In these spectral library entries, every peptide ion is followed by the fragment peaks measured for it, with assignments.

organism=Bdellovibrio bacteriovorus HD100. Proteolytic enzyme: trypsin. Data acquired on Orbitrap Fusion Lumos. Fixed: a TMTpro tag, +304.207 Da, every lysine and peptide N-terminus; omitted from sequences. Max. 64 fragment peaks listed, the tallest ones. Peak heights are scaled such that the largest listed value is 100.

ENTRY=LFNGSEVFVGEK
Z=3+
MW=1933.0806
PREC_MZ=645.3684
|mass/charge|Abund|annotation|
|-----|-----|-----|
|637.383|100|y_3|
|952.504|77|b_6|
|522.357|67||
|451.319|54|y_1|
|739.361|52||
|852.444|50||
|736.443|38||
|159.091|27||
|621.425|27||
|120.081|26|immonium F|
|418.297|25|b_1|
|467.750|23||
|608.320|23||
|1051.573|23|b_7|
|1129.551|21||
|805.451|19|b_5-H2O|
|580.362|19|y_2|
|403.229|18||
|764.388|17||
|924.476|17||
|136.075|16||
|565.366|16|b_2|
|418.217|16||
|823.459|16|b_5|
|382.698|16||
|226.827|15||
|981.496|15||
|695.370|14||
|782.396|14||
|1177.614|13||
|368.719|12||
|883.519|12|y_5|
|254.149|11||
|1015.509|11||
|541.328|11||
|230.170|10||
|679.409|10|b_3|
|219.149|9|internal VF-CO|
|394.717|9||
|521.354|9||
|340.208|8||
|934.501|8|b_6-H2O|
|305.214|8|intact tag|
|566.321|8||
|394.223|7||
|738.356|7||
|835.424|7||
|278.113|6||
|388.285|6||
|348.188|6||
|1198.644|6|b_8|
|391.704|6||
|851.441|6||
|412.235|5||
|426.725|5||
|247.144|5|internal VF|
|925.514|5||
|325.186|5||
|658.318|5||
|685.341|5||
|233.180|4||
|273.134|4||
|226.811|4||
|711.368|4||
Reliability: very high

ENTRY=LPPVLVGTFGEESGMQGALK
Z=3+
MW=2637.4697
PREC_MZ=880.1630
|mass/charge|Abund|annotation|
|-----|-----|-----|
|418.297|100|b_1|
|451.318|65|y_1|
|692.460|58|y_4|
|711.469|50|b_4|
|564.403|42|y_2|
|824.554|40|b_5|
|226.814|37||
|226.830|34||
|412.781|34||
|923.620|26|b_6|
|462.316|23||
|635.437|22|y_3|
|490.824|20||
|820.512|20|y_5|
|532.344|14||
|506.332|13|internal PPVLV|
|1008.585|12|y_7|
|803.494|11|y_5-NH3|
|1095.615|11|y_8|
|407.265|11|internal PPVL|
|605.878|11||
|1081.690|10|b_8|
|390.304|10|a_1|
|356.240|10||
|306.705|9||
|951.559|8|y_6|
|334.139|8|internal FGE|
|1224.647|8|y_9|
|120.080|8|immonium F|
|980.643|7|b_7|
|305.213|7|intact tag|
|1063.685|7|b_8-H2O|
|401.759|6||
|1228.764|6|b_9|
|258.178|5||
|1155.717|4||
|243.381|4||
|755.569|4||
|541.851|4||
|240.133|4||
|1241.110|4||
|306.146|4|internal GTF|
|563.353|4|internal PPVLVG|
|1579.357|4||
|205.097|4|internal FG|
|986.300|4||
|332.373|4||
|643.398|4||
|294.179|4|internal PPV|
|681.257|4||
|311.648|3||
Reliability: very high

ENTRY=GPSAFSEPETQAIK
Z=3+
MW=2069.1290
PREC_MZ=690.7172
|mass/charge|Abund|annotation|
|-----|-----|-----|
|451.320|100|y_1|
|226.819|89||
|980.501|57|b_7|
|790.382|47||
|807.467|46||
|565.363|45||
|564.405|44|y_2|
|508.252|43||
|617.356|39|b_4|
|635.441|38|y_3|
|120.081|34|immonium F|
|276.167|29||
|1224.693|28||
|1165.570|26||
|1222.683|26||
|1225.716|26||
|937.452|25||
|1223.702|24||
|388.288|24||
|469.230|20||
|376.187|19||
|750.443|18||
|676.342|17||
|636.401|14||
|851.463|14|b_6|
|764.425|14|b_5|
|395.696|14||
|310.140|13|internal PET-H2O|
|693.422|12||
|658.322|12||
|913.470|12||
|227.102|12||
|226.834|12||
|292.104|12||
|833.449|11|b_6-H2O|
|328.151|11|internal PET|
|251.150|11||
|589.362|10|a_4|
|1218.687|10||
|546.322|10|b_3|
|450.318|10||
|395.168|9||
|906.529|9||
|763.499|9|y_4|
|418.579|9||
|962.492|9|b_7-H2O|
|548.335|8||
|456.210|8|internal PETQ|
|867.479|8||
|864.543|8|y_5|
|1221.689|8||
|418.908|8||
|480.258|8||
|806.467|8||
|426.235|8||
|577.330|7||
|283.139|7||
|217.136|7||
|564.359|7||
|1050.528|7||
|305.216|7|intact tag|
|1103.646|7||
|230.171|7||
|490.233|6|internal PSAFS|
Reliability: very high

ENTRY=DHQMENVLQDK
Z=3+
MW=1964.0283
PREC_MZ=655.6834
|mass/charge|Abund|annotation|
|-----|-----|-----|
|530.246|100|b_6(2+)|
|343.183|97|b_3(2+)|
|473.224|65|b_5(2+)|
|451.320|51|y_1|
|566.348|47|y_2|
|557.305|46|b_2|
|694.405|44|y_3|
|807.489|35|y_4|
|408.703|34|b_4(2+)|
|580.281|27|b_7(2+) 13C|
|287.667|25||
|521.733|24|b_6-NH3(2+)|
|579.779|22|b_7(2+)|
|685.359|21|b_3|
|677.380|21|y_3-NH3|
|420.240|20|b_1|
|516.248|16||
|507.735|14||
|329.186|14||
|226.822|14||
|305.214|13|intact tag|
|1149.696|13||
|459.227|10||
|279.154|10|b_2(2+)|
|1059.486|9|b_6|
|388.288|9||
|1153.712|9||
|1156.725|9||
|375.134|8|internal MEN|
|1155.722|8||
|394.706|7||
|418.299|7||
|676.390|7|y_3-H2O|
|230.170|7||
|945.439|7|b_5|
|613.812|6||
|893.536|6||
|816.398|6|b_4|
|338.702|6|y_3-H2O(2+)|
|233.181|5||
|748.383|5||
|244.093|4|internal EN|
|780.459|4||
|265.157|4||
|261.091|4|internal ME|
|1159.560|4||
|1020.608|4|y_6|
|906.565|3|y_5|
|790.470|3||
|817.484|3||
|240.135|3||
|1136.683|3||
|772.455|3||
|745.470|2||
|1081.675|2||
|860.518|2||
|732.459|2||
|818.471|2||
|1158.560|2|b_7|
|998.419|2||
|874.012|2||
|713.859|2||
|899.348|2||
|1042.457|1|b_6-NH3|
Reliability: very high

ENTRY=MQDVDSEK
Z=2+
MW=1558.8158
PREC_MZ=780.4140
|mass/charge|Abund|annotation|
|-----|-----|-----|
|1398.683|100||
|1404.701|88||
|1402.693|79||
|679.339|78|b_3|
|893.434|76|b_5|
|667.393|70|y_3|
|436.253|49|b_1|
|451.319|48|y_1|
|226.819|42||
|881.487|41|y_5|
|782.420|40|y_4|
|778.406|26|b_4|
|1109.506|25|b_7|
|230.169|23||
|996.513|22|y_6|
|564.312|22|b_2|
|305.214|21|intact tag|
|1124.570|21|y_7|
|1330.652|17||
|771.413|17|precursor-H2O(2+)|
|580.358|16|y_2|
|1255.601|16||
|1381.653|14||
|1384.663|13||
|408.256|13|a_1|
|233.179|13||
|771.897|12|precursor-NH3(2+)|
|1386.674|10||
|980.458|10|b_6|
|1327.636|10||
|1127.511|9||
|1380.657|8||
|388.286|8||
|745.401|6||
|1107.541|6|y_7-NH3|
|720.350|6||
|1081.499|6||
|477.061|6||
|243.397|5||
|1091.485|5||
|893.341|5||
|1429.690|5||
|536.316|5|a_2|
|1155.603|5||
|762.441|5||
|1106.558|5|y_7-H2O|
|876.626|4||
|678.336|4||
|1405.513|4||
|1193.673|4||
|358.091|4||
|534.389|4||
|667.324|4||
|679.267|4||
|209.225|4||
Reliability: very high